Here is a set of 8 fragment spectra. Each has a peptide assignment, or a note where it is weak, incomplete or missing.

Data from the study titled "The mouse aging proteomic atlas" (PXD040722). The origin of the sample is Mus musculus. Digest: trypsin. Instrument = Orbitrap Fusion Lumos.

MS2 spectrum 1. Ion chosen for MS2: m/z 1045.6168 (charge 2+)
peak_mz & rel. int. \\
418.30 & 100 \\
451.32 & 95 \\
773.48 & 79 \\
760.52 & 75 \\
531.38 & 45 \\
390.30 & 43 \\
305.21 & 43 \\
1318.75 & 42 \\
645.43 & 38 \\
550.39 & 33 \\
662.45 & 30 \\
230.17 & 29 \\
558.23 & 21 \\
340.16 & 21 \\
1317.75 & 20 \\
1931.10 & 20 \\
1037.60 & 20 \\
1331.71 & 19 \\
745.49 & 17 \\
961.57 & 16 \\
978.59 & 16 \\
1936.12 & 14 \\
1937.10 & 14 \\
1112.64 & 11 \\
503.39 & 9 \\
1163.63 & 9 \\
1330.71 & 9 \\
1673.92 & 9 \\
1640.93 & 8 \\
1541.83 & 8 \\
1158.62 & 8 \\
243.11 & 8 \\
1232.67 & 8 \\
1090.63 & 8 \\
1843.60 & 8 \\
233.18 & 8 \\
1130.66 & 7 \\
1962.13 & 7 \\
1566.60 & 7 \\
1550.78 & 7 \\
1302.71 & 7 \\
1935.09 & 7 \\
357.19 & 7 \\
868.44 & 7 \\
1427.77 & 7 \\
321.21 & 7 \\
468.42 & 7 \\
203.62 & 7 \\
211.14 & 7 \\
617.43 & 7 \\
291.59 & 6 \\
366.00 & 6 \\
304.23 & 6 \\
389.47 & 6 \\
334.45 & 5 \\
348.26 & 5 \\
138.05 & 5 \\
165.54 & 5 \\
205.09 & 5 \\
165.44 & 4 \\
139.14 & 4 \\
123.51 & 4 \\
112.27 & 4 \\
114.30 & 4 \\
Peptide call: (tmtpro)-LLNQPNQW(diox)PLVK(tmtpro)
How sure: strong
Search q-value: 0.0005
Ions assigned: PL internal = 211.14 | NQ internal = 243.11 | whole tag = 305.21 | NQP internal = 340.16 | a1 = 390.30 | b1 = 418.30 | y1 = 451.32 | a2 = 503.39 | b2 = 531.38 | y2 = 550.39 | PNQW(diox) internal = 558.23 | a3 = 617.43 | b3 = 645.43 | a4 = 745.49 | y4 = 760.52 | b4 = 773.48 | y5-NH3 = 961.57 | y5 = 978.59 | b7 = 1112.64 | a8 = 1302.71 | y8 = 1317.75 | b8 = 1330.71 | b9 = 1427.77

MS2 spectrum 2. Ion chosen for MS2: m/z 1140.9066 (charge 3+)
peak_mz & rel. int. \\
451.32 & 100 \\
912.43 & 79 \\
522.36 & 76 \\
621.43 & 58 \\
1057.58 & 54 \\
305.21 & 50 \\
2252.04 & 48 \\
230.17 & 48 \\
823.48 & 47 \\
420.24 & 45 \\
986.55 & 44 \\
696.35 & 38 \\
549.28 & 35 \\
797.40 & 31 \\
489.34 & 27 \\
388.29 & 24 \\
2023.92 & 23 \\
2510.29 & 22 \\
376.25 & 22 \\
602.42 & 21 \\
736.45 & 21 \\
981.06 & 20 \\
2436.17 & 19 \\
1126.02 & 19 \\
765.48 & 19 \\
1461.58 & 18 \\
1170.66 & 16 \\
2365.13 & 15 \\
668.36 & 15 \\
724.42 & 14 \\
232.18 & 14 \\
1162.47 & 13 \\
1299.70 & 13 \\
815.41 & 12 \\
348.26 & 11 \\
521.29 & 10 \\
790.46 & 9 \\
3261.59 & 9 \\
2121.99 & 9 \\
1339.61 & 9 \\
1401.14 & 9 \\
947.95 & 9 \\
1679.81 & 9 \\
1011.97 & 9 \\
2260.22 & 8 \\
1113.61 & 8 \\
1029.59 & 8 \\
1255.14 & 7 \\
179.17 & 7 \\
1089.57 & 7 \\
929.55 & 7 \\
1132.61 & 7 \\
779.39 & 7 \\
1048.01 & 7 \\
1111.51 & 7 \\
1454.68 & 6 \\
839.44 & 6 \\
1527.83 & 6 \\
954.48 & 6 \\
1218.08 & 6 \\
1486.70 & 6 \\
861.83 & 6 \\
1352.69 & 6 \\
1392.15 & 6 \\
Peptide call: [+304.2071]-DEFTN[+0.9840]TC[+45.9877]PSDK[+304.2071]EVEIAYSDVAK[+304.2071]
How sure: strong
Ions assigned: whole tag = 305.21 | b1 = 420.24 | y1 = 451.32 | a2 = 521.29 | y2 = 522.36 | b2 = 549.28 | y3 = 621.43 | a3 = 668.36 | b3 = 696.35 | y4 = 736.45 | b4-H2O = 779.39 | K[+304.2071]EVE internal = 790.46 | b4 = 797.40 | y5 = 823.48 | b5 = 912.43 | y6 = 986.55 | b12++ = 1011.97 | y7 = 1057.58 | b14++ = 1126.02 | b7 = 1162.47 | y8 = 1170.66 | b16++ = 1218.08 | y17++ = 1255.14 | y9 = 1299.70 | b10 = 1461.58 | y11 = 1527.83 | b13 = 2121.99

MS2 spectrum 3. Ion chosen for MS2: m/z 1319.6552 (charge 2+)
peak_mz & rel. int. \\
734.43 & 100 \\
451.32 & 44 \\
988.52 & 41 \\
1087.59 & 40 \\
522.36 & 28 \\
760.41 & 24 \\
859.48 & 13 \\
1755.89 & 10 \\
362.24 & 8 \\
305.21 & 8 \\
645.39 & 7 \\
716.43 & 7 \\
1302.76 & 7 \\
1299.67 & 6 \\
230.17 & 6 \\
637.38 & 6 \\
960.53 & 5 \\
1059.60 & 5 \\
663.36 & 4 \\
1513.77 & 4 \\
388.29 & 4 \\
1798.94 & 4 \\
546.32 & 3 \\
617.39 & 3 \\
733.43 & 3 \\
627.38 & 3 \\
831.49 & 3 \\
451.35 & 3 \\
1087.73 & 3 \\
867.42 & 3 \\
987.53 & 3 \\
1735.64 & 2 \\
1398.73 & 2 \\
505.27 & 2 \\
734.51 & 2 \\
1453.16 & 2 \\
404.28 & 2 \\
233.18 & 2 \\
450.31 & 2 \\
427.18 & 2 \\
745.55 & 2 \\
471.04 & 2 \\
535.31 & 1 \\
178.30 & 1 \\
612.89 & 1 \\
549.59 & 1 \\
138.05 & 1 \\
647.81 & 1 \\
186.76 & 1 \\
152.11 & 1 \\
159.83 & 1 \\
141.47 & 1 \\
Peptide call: [+304.2071]-GPSVDVEVPDVDLEC[+45.9877]PDAK[+304.2071]
How sure: strong
Ions assigned: whole tag = 305.21 | b1 = 362.24 | PDVD internal = 427.18 | y1 = 451.32 | y2 = 522.36 | b3 = 546.32 | a4 = 617.39 | b4-H2O = 627.38 | y3 = 637.38 | b4 = 645.39 | y4-H2O = 716.43 | y4 = 734.43 | b5 = 760.41 | a6 = 831.49 | b6 = 859.48 | a7 = 960.53 | b7 = 988.52 | a8 = 1059.60 | b8 = 1087.59 | b10 = 1299.67 | b11 = 1398.73 | b12 = 1513.77 | b14 = 1755.89

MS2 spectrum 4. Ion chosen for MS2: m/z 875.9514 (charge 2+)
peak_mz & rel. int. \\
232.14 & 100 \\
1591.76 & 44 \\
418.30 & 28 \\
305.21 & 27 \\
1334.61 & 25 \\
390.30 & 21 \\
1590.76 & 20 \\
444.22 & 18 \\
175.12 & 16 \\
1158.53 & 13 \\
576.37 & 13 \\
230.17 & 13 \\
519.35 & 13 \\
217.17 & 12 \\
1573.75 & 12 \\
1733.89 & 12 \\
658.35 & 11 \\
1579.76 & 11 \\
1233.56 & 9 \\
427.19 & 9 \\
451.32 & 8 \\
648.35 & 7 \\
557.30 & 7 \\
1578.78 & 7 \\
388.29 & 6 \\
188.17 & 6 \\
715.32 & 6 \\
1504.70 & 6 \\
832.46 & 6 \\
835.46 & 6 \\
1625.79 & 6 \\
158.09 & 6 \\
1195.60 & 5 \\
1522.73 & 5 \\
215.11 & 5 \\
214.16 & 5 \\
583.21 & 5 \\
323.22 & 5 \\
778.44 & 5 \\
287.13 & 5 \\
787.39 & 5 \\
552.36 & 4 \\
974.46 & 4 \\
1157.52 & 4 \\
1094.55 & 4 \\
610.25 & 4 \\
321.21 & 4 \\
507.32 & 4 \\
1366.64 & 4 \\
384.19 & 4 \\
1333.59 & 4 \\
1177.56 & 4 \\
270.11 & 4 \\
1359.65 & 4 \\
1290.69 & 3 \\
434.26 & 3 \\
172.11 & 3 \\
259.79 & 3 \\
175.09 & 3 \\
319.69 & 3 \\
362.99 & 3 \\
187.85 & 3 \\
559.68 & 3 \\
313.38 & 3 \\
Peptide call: (tmtpro)-ITGW(ox)GEETLPDGR
How sure: strong
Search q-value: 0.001
Ions assigned: y1-NH3 = 158.09 | y1 = 175.12 | y2-NH3 = 215.11 | y2 = 232.14 | PDG internal = 270.11 | whole tag = 305.21 | a1 = 390.30 | b1 = 418.30 | y4-NH3 = 427.19 | y4 = 444.22 | b2 = 519.35 | y5 = 557.30 | b3 = 576.37 | y6 = 658.35 | b4 = 778.44 | y7 = 787.39 | b5 = 835.46 | y10-H2O = 1157.52 | y12 = 1333.59

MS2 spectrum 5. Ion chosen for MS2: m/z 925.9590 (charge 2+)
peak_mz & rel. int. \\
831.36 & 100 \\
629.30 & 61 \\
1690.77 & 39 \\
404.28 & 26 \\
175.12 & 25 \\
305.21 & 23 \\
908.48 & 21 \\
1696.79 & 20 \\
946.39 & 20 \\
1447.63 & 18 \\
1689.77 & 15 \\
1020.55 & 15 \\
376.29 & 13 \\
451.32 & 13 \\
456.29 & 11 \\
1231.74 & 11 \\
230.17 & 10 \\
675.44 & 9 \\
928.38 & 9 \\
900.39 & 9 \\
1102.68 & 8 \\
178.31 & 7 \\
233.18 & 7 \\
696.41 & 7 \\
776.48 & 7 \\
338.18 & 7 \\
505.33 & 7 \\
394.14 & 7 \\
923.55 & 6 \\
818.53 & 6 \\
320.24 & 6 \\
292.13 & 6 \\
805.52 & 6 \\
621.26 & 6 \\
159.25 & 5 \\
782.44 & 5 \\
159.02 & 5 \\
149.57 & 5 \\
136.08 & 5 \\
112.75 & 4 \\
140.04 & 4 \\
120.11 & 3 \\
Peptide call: (tmtpro)-VTGLTEN(deam)SDYQYR
How sure: very strong
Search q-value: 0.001
Ions assigned: imm(Y) = 136.08 | y1 = 175.12 | YQ internal = 292.13 | whole tag = 305.21 | y2 = 338.18 | a1 = 376.29 | b1 = 404.28 | b2 = 505.33 | y4 = 629.30 | b4 = 675.44 | b5 = 776.48 | y6 = 831.36 | y7-H2O = 928.38 | y7 = 946.39 | b7 = 1020.55 | y12 = 1447.63

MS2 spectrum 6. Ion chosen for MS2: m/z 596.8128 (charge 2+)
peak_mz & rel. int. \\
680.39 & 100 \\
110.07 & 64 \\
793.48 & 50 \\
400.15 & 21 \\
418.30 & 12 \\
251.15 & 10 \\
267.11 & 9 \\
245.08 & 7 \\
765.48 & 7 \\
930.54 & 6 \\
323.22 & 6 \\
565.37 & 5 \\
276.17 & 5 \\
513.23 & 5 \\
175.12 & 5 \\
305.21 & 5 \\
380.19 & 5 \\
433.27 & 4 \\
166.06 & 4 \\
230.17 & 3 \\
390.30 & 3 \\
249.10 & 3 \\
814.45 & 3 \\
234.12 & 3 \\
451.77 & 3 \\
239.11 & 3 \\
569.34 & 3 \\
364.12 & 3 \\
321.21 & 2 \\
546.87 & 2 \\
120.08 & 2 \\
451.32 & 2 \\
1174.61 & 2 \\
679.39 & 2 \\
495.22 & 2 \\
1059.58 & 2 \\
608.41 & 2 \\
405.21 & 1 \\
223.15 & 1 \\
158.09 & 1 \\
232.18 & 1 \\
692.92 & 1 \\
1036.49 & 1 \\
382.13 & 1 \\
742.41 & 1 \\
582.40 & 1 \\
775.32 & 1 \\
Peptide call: (tmtpro)-LFN(deam)IHED
How sure: very strong
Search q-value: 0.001
Ions assigned: imm(H) = 110.07 | imm(F) = 120.08 | IH-CO internal = 223.15 | HE-CO internal = 239.11 | y2-H2O = 245.08 | HE-H2O internal = 249.10 | IH internal = 251.15 | HE internal = 267.11 | whole tag = 305.21 | IHE internal = 380.19 | y3-H2O = 382.13 | a1 = 390.30 | y3 = 400.15 | b1 = 418.30 | y4-H2O = 495.22 | y4 = 513.23 | b2 = 565.37 | b3 = 680.39 | a4 = 765.48 | y6 = 775.32 | b4 = 793.48 | b5 = 930.54 | b6 = 1059.58

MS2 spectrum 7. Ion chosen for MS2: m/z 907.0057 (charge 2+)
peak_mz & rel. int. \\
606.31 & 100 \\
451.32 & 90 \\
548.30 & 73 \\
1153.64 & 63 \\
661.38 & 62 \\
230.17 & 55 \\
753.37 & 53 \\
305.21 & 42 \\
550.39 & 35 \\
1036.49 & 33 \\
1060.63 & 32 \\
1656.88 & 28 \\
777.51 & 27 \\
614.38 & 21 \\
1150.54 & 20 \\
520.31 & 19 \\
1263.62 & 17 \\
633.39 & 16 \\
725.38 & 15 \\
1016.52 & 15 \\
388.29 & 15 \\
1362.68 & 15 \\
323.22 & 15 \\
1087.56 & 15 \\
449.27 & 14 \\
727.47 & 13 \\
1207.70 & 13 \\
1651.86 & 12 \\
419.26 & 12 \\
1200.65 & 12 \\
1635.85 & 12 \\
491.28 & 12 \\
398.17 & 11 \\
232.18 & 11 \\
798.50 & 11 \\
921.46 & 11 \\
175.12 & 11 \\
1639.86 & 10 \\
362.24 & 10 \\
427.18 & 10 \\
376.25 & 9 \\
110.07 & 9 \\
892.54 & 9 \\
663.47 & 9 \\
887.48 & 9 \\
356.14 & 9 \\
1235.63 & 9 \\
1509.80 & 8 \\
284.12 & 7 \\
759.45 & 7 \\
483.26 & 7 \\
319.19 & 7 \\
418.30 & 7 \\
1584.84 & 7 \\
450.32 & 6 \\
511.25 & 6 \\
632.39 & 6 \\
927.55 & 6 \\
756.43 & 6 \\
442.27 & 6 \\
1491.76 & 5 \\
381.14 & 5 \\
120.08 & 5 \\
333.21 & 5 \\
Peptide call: (tmtpro)-GEDFPAN(deam)NIVK(tmtpro)
How sure: very strong
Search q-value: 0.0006
Ions assigned: imm(F) = 120.08 | PAN(deam) internal = 284.12 | whole tag = 305.21 | b1 = 362.24 | PAN(deam)N internal = 398.17 | y1 = 451.32 | b2 = 491.28 | PAN(deam)NI internal = 511.25 | y2 = 550.39 | b3 = 606.31 | y3 = 663.47 | a4 = 725.38 | b4 = 753.37 | y4 = 777.51 | y5 = 892.54 | b6 = 921.46 | b7 = 1036.49 | y7 = 1060.63 | b8 = 1150.54 | y8 = 1207.70 | b9 = 1263.62 | b10 = 1362.68

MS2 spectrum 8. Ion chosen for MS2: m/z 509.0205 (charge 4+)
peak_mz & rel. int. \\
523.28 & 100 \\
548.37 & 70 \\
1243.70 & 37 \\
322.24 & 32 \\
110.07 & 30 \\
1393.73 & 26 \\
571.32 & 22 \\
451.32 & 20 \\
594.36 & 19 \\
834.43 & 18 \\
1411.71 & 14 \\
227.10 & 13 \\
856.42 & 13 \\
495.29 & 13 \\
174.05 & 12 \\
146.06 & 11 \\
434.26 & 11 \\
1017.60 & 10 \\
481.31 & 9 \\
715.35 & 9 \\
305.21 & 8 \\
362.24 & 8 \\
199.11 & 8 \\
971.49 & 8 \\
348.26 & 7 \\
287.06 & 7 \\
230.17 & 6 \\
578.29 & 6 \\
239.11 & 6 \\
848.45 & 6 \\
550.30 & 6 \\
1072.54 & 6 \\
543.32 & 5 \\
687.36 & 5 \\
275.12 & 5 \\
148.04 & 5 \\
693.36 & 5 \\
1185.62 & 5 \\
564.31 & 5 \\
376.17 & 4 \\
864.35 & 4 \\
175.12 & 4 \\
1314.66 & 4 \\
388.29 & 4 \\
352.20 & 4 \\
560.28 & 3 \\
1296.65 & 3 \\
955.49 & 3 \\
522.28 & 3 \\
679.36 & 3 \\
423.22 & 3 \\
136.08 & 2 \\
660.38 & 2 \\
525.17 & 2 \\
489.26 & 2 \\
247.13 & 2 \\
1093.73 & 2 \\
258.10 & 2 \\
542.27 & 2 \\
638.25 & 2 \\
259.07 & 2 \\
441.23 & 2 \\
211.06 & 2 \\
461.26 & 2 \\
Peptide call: [+304.2071]-W[+31.9898]VPEITHHC[+45.9877]PK[+304.2071]
How sure: weak
Ions assigned: imm(H) = 110.07 | PE-CO internal = 199.11 | PE internal = 227.10 | TH internal = 239.11 | HH-CO internal = 247.13 | HC[+45.9877]-CO internal = 259.07 | HH internal = 275.12 | HC[+45.9877] internal = 287.06 | whole tag = 305.21 | ITH internal = 352.20 | THH internal = 376.17 | PEIT internal = 441.23 | y1 = 451.32 | ITHH internal = 489.26 | a1 = 495.29 | b1 = 523.28 | THHC[+45.9877] internal = 525.17 | y2 = 548.37 | PEITH internal = 578.29 | a2 = 594.36 | PEITHH internal = 715.35 | y4 = 834.43 | b4 = 848.45 | y5 = 971.49 | y6 = 1072.54 | y7 = 1185.62 | y8-H2O = 1296.65 | y8 = 1314.66 | y9 = 1411.71